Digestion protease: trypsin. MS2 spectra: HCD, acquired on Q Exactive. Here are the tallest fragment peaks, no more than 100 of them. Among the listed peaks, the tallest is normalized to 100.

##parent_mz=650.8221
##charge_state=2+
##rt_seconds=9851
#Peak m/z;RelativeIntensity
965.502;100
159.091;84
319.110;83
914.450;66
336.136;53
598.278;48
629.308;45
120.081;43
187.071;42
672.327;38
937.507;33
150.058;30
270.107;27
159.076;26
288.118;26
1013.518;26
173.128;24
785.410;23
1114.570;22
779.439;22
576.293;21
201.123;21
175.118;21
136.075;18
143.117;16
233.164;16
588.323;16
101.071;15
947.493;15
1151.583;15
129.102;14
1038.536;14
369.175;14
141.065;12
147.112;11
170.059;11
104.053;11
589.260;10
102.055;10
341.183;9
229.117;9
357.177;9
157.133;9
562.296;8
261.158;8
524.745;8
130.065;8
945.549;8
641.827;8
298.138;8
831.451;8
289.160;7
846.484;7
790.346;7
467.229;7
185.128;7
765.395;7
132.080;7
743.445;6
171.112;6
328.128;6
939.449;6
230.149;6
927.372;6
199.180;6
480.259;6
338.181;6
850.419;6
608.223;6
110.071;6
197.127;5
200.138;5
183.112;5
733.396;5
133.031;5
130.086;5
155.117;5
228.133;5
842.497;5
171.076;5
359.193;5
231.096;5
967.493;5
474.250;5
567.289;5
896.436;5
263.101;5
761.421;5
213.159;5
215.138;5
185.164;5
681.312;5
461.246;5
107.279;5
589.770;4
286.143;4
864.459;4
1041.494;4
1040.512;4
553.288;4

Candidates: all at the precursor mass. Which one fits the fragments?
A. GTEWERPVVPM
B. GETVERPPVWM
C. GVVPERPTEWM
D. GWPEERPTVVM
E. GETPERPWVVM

It's B: GETVERPPVWM.

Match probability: 0.99
Annotated peaks:
965.502  b9+
159.091  W immonium
914.450  y7+
336.136  y2+
629.308  y5+
187.071  b2+
672.327  b6+
937.507  a9+
150.058  y1+
270.107  b3-H2O+
159.076  a2+
288.118  b3+
1013.518  y8+
173.128  int(TV-CO)
785.410  y6+
1114.570  y9+
576.293  b10++
201.123  int(TV)
947.493  b9-H2O+
1151.583  b10+
369.175  b4-H2O+
104.053  M immonium
102.055  E immonium
229.117  int(VE)
480.259  int(PPVW)
197.127  int(PV)
183.112  int(TV-H2O)
231.096  int(ET)
474.250  b9-H2O++
567.289  b10-H2O++
896.436  y7-H2O+